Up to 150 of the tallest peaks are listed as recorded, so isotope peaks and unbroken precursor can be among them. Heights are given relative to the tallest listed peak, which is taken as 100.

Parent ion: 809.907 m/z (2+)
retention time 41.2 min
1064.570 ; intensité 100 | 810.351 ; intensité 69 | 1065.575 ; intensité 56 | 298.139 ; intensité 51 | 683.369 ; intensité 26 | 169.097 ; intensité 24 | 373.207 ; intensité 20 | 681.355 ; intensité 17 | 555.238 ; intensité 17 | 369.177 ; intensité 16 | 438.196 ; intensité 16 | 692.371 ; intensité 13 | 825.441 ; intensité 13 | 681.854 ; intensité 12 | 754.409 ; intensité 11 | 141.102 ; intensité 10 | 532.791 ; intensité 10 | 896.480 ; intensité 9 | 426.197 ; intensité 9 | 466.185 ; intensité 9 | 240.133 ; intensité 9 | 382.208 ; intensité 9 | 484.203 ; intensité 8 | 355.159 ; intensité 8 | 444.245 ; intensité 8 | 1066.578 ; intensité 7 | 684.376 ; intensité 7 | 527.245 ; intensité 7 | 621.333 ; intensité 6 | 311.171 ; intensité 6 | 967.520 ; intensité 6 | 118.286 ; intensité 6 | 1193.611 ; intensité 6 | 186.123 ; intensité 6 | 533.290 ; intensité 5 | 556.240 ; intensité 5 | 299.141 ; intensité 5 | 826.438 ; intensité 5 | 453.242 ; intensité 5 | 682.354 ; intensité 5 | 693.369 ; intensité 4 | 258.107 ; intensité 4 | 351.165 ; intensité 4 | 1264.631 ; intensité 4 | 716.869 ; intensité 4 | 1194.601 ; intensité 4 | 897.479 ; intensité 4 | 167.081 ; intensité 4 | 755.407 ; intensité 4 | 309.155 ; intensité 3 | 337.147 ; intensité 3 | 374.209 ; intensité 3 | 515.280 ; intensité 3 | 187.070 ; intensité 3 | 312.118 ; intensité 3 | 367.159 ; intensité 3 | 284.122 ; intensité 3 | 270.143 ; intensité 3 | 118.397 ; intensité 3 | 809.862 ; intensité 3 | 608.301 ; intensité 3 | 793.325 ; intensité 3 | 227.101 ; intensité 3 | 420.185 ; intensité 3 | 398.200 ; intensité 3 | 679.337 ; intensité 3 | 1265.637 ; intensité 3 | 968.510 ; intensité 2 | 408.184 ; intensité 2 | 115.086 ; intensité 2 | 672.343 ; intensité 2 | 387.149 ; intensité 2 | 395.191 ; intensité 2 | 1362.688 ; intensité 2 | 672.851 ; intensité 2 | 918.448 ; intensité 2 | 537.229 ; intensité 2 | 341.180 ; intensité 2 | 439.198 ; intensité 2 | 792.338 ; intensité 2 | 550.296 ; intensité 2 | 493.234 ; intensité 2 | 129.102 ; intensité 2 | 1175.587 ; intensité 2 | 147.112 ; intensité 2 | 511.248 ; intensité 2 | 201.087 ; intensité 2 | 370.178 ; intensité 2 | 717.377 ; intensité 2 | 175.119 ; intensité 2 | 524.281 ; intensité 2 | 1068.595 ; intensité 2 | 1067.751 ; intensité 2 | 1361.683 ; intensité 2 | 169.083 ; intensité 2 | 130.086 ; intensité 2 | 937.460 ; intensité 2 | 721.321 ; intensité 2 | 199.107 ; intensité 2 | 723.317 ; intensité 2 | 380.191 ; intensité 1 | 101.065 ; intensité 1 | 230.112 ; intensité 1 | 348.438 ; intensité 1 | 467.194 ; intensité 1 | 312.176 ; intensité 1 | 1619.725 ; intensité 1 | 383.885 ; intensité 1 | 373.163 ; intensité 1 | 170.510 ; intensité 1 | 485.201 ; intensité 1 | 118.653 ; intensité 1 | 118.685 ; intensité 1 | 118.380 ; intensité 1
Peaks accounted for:
ion	m/z
y12	1064.57
y12 isotope	1065.58
int. PAE	298.14
y7	683.37
int. AP	169.10
y3	373.21
y15(2+)	681.36
b6	555.24
int. APAE	369.18
y9	825.44
y15(2+) isotope	681.85
y8	754.41
int. AP-28	141.10
y12(2+)	532.79
y10	896.48
b5	426.20
int. APA	240.13
int. PAAAA	382.21
b4	355.16
y4	444.25
y12 2nd isotope	1066.58
y7 isotope	684.38
a6	527.25
int. PAAA	311.17
y11	967.52
y13	1193.61
y12(2+) isotope	533.29
b6 isotope	556.24
int. PAE isotope	299.14
y9 isotope	826.44
y15(2+) 2nd isotope	682.35
b3	258.11
y14	1264.63
y16(2+)	716.87
y10 isotope	897.48
y8 isotope	755.41
b4-18	337.15
y3 isotope	374.21
y5	515.28
b2	187.07
int. DAP	284.12
int. EP	227.10
a5	398.20
y14 isotope	1265.64
b5-18	408.18
y15-18(2+)	672.34
int. PAEP	395.19
y15 isotope	1362.69
y15-18(2+) isotope	672.85
b6-18	537.23
y1-18	129.10
y1	147.11
int. AE	201.09
int. APAE isotope	370.18
y16(2+) isotope	717.38
y12-17(2+)	524.28
y15	1361.68
y1-17	130.09
int. EP-28	199.11
b8	723.32
a3	230.11
int. PAAA isotope	312.18
First choice: ADAPAEPAAAAPAAAPEK - 99%
Modified residues: none
Chemical formula: C70H111N19O25
Theoretical neutral mass: 1617.7999 Da
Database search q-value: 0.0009
Source protein: Uncharacterized protein (AXG93_2899s1030, A0A176VDL0)
Position in protein: 46-63
Taxon: Marchantia polymorpha
Observed mass: 1617.799 Da
Termini: one end was not made by the enzyme
Order not fixed by the main ion series: A1-D2, P12-A13, P16-E17

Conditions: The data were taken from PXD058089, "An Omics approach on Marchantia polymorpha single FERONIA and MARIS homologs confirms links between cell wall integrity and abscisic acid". Source species: Marchantia polymorpha. The sample: run type: fraction series; material: thallus with rhizoids; pooled conditions: Tak-1, Tak-2, Mpfer-1, Mpmri-1; extract: strong cation exchange fractionation; fraction: SCX fraction 5. Proteolysis: trypsin. Measured on Q Exactive Plus (HCD).